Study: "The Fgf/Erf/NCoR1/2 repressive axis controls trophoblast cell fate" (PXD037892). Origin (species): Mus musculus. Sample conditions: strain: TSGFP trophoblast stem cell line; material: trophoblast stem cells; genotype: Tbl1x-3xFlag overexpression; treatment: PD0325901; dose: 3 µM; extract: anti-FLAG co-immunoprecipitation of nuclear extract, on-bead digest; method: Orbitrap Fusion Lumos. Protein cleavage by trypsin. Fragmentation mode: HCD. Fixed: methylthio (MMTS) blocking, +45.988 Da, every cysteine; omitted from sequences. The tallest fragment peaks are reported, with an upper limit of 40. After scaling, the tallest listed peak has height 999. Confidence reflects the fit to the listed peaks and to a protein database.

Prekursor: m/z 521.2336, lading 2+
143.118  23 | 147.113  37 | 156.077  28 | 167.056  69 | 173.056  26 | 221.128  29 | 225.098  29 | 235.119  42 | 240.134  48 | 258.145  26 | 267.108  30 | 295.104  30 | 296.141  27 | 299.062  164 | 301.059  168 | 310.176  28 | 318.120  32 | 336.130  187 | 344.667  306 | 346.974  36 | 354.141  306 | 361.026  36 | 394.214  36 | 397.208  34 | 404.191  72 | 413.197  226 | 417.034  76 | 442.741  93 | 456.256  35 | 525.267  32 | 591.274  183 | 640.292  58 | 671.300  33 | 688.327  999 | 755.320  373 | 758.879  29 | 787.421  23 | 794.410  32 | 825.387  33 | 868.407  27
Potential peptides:
1) SEHPPLCGR - 90%
Protein: Splicing factor 3B subunit 3 (Sf3b3, Q921M3) | Species: Mus musculus | Measured neutral mass: 1040.453 Da
Assigned peaks: 591.274 -> y5, 296.141 -> y5++, 688.327 -> y6, 344.667 -> y6++, 825.387 -> y7, 413.197 -> y7++, 354.141 -> b3, 671.300 -> y6-NH3, 336.130 -> b3-H2O, 235.119 -> int HP, 267.108 -> int EH